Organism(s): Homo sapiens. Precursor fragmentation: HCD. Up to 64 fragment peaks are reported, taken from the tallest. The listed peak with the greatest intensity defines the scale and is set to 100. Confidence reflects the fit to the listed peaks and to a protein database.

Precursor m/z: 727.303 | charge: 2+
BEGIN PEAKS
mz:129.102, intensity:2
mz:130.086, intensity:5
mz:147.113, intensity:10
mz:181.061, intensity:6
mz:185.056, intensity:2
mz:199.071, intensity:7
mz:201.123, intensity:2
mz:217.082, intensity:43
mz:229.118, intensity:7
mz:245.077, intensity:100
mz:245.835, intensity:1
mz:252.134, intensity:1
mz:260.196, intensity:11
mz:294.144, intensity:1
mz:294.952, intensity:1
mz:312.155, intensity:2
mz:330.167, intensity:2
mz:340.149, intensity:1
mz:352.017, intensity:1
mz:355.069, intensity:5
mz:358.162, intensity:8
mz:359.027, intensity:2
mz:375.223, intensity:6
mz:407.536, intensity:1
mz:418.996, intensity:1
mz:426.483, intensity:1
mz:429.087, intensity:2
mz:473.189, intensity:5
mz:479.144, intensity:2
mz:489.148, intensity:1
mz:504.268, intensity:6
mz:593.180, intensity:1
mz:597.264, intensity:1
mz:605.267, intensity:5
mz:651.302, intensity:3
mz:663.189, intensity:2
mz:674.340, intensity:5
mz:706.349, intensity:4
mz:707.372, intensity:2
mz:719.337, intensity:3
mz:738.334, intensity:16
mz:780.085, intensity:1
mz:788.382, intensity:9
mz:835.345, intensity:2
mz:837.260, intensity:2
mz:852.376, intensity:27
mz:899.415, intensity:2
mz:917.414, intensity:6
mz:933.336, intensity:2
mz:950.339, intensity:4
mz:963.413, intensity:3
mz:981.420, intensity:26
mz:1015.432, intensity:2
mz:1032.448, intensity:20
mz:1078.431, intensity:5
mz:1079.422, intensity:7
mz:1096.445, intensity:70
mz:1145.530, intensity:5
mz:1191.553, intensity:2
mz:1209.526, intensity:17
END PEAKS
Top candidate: DEIDENSM(+15.99)EDIK
Match confidence: 99%
Chemical formula: C57H92N14O28S
Share of listed intensity explained: 87%
Bonds covered: 10 of 11
Observed mass: 1452.591 Da
Peak identities: 129.102 y1-H2O, 130.086 y1-NH3, 147.113 y1, 201.123 ID-CO internal, 217.082 a2, 229.118 ID internal, 245.077 b2, 260.196 y2, 330.167 a3, 340.149 b3-H2O, 358.162 b3, 375.223 y3, 473.189 b4, 479.144 SM(+15.99)ED internal, 504.268 y4, 605.267 y10^2, 651.302 y5, 674.340 y6-CH4SO, 738.334 y6, 788.382 y7-CH4SO, 835.345 y7-NH3, 852.376 y7, 950.339 b8, 963.413 y8-H2O, 981.420 y8, 1032.448 y9-CH4SO, 1078.431 y9-H2O, 1079.422 y9-NH3, 1096.445 y9, 1145.530 y10-CH4SO, 1209.526 y10